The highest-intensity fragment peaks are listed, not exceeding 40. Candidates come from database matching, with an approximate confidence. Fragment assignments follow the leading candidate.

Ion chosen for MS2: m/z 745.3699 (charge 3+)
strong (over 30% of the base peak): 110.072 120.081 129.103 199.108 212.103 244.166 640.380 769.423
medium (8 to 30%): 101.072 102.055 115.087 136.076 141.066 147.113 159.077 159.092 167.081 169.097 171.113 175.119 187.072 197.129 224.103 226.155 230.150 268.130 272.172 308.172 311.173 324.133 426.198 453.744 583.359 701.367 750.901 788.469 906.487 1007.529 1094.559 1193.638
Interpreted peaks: {"110.072": "imm. H", "640.380": "y(6)", "199.108": "b(2)", "769.423": "y(7)", "175.119": "y(1)", "171.113": "a(2)", "141.066": "int(TG-H2O)", "159.077": "int(TG)", "102.055": "imm. E", "268.130": "b(3)-H3PO4", "1094.559": "y(10)", "583.359": "y(5)", "187.072": "int(EG)", "701.367": "y(13)^2", "453.744": "y(8)^2", "272.172": "y(2)", "1193.638": "y(11)", "750.901": "y(14)^2", "308.172": "int(VHA)", "906.487": "y(8)", "324.133": "int(HEG)", "1007.529": "y(9)"}
Matches:
#1 TPS[+79.9663]PTGIVHAVSTHEGPITPR	95%
Modifications: phosphorylation on S3
Formula: C94H153N28O33P
Calculated mass: 2233.0892 Da
Error: -0.6 ppm
Bonds covered: 12 of 20
Source protein: RING-type E3 ubiquitin transferase (NCU06269, Q7SB71)
Protein positions: 723-743
Protein's organism: Neurospora crassa
Precursor neutral mass: 2233.088 Da
Stretches of unproven order: T1-P2, S3-I7, H9-A10, P17-T19

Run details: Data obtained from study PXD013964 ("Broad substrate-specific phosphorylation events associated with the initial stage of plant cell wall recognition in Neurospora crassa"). Organism(s): Neurospora crassa. The protein sample was treated with trypsin for digestion. The measurements were made on Q Exactive.